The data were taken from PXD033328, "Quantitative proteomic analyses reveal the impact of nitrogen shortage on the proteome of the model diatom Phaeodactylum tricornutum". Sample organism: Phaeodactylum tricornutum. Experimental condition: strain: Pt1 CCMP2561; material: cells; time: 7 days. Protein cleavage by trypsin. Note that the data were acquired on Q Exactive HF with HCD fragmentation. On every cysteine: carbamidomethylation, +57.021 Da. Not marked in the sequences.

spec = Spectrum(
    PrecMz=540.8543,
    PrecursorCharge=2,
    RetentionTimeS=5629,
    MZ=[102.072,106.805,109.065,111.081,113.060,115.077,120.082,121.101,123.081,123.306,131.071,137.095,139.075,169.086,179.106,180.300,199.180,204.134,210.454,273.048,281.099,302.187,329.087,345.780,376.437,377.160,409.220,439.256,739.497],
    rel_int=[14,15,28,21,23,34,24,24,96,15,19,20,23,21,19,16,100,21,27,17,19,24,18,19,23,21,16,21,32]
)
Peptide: LLDPILLVGK [90%]
Mods: none; Elemental formula: C52H93N11O13; Precursor error: -1.3 ppm; Intensity explained: 23%; Cleavages seen: 3 of 9; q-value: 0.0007; From protein: Uncharacterized protein (PTTT1_LOCUS29220, A0A8J9SPE2); Species: Phaeodactylum tricornutum; Residues the ladder does not order: L1-D3, I5-V8, G9-K10
Peak annotations:
204.134 → y2 +GK
739.497 → y7
439.256 → b4
199.180 → a2